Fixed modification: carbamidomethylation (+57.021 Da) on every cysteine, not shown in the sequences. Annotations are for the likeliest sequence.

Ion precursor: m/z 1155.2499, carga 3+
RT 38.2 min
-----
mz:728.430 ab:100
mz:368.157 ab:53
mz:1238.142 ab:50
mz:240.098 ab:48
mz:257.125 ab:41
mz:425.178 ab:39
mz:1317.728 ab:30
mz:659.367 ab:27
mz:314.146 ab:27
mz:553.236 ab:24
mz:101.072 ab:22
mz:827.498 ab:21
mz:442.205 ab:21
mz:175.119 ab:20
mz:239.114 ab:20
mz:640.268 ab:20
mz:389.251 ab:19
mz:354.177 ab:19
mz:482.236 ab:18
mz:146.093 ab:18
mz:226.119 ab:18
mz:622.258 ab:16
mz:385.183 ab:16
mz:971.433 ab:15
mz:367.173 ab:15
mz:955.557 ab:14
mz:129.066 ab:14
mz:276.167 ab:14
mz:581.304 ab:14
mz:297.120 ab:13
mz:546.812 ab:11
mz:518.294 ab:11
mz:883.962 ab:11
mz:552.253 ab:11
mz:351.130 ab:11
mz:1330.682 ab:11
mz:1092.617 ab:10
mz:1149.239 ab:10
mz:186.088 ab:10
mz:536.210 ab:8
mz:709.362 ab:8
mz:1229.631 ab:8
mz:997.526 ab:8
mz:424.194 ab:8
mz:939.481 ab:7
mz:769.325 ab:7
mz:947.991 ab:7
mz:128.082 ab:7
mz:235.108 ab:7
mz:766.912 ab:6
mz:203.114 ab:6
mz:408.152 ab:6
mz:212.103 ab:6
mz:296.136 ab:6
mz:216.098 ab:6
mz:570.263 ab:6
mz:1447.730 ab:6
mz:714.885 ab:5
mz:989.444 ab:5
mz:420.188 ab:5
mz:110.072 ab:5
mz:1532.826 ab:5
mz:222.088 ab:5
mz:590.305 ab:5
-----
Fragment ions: 101.072 = a1 | 110.072 = imm H | 175.119 = y1 | 186.088 = internal-QG | 216.098 = internal-QS | 226.119 = internal-QP | 235.108 = internal-SF | 239.114 = b2-H2O | 240.098 = b2-NH3 | 257.125 = b2 | 276.167 = y2 | 314.146 = internal-QQG | 354.177 = internal-QPQ | 367.173 = b3-H2O | 368.157 = b3-NH3 | 385.183 = b3 | 389.251 = y3 | 420.188 = internal-GQSF | 424.194 = b4-H2O | 425.178 = b4-NH3 | 442.205 = b4 | 482.236 = internal-QPQQ | 518.294 = y4 | 546.812 = y9++ | 552.253 = b5-H2O | 553.236 = b5-NH3 | 570.263 = b5 | 581.304 = internal-PQQQV | 590.305 = internal-PQHQV | 640.268 = b6-NH3 | 659.367 = y11++ | 709.362 = internal-PQQQVQ | 714.885 = y12-NH3++ | 728.430 = y6 | 766.912 = y13++ | 827.498 = y7 | 883.962 = y15++ | 939.481 = y16-NH3++ | 947.991 = y16++ | 955.557 = y8 | 971.433 = b9-H2O | 989.444 = b9 | 997.526 = y17++ | 1092.617 = y9 | 1149.239 = parent-H2O+++ | 1229.631 = y21-NH3++ | 1238.142 = y21++ | 1317.728 = y11 | 1330.682 = y23++ | 1447.730 = y25++ | 1532.826 = y13
Candidate: QQQGQSFGQPQQQVQSFSQPQHQVPIEITR
Confidence: 99%
Calculated mass: 3462.7029 Da
Bonds covered: 19 of 29
Residues whose order the peaks leave open: S6-F7, G8-Q9, P10-Q13, S16-F17, S18-Q19, P20-Q21, P25-I26

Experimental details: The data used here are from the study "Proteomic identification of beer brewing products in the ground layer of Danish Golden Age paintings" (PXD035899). Sample details: material: painting ground layer (canvas). Protease used: trypsin. Precursors were fragmented using HCD; instrument: Q Exactive HF.